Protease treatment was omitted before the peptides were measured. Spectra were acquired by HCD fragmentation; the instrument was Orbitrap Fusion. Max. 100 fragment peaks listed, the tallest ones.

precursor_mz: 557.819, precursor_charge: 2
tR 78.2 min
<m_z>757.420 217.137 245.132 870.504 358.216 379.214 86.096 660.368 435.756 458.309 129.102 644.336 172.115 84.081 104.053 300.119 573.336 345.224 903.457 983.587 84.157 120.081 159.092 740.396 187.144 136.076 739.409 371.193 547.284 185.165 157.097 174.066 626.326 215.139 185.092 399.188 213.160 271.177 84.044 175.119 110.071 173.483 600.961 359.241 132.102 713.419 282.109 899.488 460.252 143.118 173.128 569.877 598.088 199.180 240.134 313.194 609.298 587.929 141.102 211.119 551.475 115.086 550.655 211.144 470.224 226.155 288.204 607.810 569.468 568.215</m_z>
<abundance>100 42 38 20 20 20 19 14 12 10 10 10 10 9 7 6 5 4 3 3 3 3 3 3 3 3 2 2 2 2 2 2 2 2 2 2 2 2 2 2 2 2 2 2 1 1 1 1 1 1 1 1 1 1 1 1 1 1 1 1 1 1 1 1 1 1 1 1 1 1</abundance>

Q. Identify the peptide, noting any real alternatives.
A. MLLPSDVARL (almost certain)

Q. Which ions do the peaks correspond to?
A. Imm-L/I 86.096, Imm-M 104.053, y(1) 132.102, internal PS-CO 157.097, internal PS 185.092, internal LP 211.144, a(2) 217.137, b(2) 245.132, y(2)-NH3 271.177, internal PSD-H2O 282.109, y(2) 288.204, internal PSD 300.119, b(3) 358.216, y(3) 359.241, y(7)++ 379.214, internal PSDV 399.188, y(8)++ 435.756, y(4) 458.309, internal PSDVA 470.224, y(5) 573.336, internal PSDVAR 626.326, y(6) 660.368, y(7)-H2O 739.409, y(7)-NH3 740.396, y(7) 757.420, y(8) 870.504, y(9) 983.587

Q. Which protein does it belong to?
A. Protein NPAT (NPAT, Q14207), residues 1 to 10.

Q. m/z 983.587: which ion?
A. m/z 983.587 is labelled y(9), which refers to the last 9 residues (LLPSDVARL), charge 1+.

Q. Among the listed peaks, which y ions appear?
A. y1, y2, y3, y4, y5, y6, y7, y8 and y9.